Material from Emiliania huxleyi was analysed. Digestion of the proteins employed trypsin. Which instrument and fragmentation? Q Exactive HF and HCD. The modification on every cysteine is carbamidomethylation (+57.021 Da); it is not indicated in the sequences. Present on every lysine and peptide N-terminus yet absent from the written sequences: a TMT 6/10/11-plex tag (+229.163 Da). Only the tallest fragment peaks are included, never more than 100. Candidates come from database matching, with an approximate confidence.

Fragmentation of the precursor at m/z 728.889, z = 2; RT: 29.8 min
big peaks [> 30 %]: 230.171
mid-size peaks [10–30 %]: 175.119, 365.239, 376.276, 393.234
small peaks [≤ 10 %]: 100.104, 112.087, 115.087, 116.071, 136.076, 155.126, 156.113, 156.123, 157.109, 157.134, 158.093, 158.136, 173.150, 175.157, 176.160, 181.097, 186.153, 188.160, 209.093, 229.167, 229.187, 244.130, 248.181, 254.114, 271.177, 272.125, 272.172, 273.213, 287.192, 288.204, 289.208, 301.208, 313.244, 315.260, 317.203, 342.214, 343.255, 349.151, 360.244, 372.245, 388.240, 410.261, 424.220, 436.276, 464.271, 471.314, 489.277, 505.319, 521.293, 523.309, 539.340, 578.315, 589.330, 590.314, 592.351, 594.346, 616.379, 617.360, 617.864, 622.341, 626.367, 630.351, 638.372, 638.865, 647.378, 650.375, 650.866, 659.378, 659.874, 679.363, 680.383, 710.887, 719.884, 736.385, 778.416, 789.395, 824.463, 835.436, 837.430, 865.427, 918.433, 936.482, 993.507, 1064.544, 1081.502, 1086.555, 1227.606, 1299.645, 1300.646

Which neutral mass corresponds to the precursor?
Multiplying (m/z − 1.00728) by 2 gives a neutral mass of 1455.763 Da.

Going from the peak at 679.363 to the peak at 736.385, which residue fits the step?
Taking the difference yields 57.022, in agreement with glycine (G), residue mass 57.021.

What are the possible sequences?
1) YAGTGGESEK (very high, 99%)

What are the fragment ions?
136.076 Imm-Y, 230.171 cleaved tag, 365.239 a1, 376.276 y1, 393.234 b1, 436.276 a2, 464.271 b2, 505.319 y2, 521.293 b3, 592.351 y3, 594.346 a4, 622.341 b4, 679.363 b5, 719.884 parent-H2O^2, 736.385 b6, 778.416 y5, 835.436 y6, 837.430 a7, 865.427 b7, 936.482 y7, 993.507 y8, 1064.544 y9, 1081.502 b9

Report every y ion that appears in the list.
y1, y2, y3, y5, y6, y7, y8 and y9.

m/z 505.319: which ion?
mz=505.319; ion=y2; description=the last 2 residues (EK), charge 1+

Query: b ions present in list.
b1, b2, b3, b4, b5, b6, b7 and b9.